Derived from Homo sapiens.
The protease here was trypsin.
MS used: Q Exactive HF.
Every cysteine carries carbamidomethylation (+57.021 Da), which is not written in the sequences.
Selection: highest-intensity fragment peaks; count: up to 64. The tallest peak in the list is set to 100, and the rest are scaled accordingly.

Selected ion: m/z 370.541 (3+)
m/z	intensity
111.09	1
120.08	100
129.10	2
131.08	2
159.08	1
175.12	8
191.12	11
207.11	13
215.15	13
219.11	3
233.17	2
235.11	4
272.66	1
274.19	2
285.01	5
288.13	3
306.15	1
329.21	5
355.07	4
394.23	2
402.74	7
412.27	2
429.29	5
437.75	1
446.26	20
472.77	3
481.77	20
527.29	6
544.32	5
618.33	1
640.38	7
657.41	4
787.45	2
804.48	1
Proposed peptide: FASFINK(fo)VR (confidence 25%)
What each peak is: 120.08 [imm. F]; 131.08 [int AS-28]; 159.08 [int AS]; 175.12 [y1]; 191.12 [a2]; 207.11 [int SF-28]; 219.11 [b2]; 235.11 [int SF]; 272.66 [y4(2+)]; 274.19 [y2]; 288.13 [b3-18]; 306.15 [b3]; 329.21 [y5(2+)]; 394.23 [y6-17(2+)]; 402.74 [y6(2+)]; 412.27 [y3-18]; 437.75 [y7-17(2+)]; 446.26 [y7(2+)]; 472.77 [y8-18(2+)]; 481.77 [y8(2+)]; 527.29 [y4-17]; 544.32 [y4]; 640.38 [y5-17]; 657.41 [y5]; 787.45 [y6-17]; 804.48 [y6]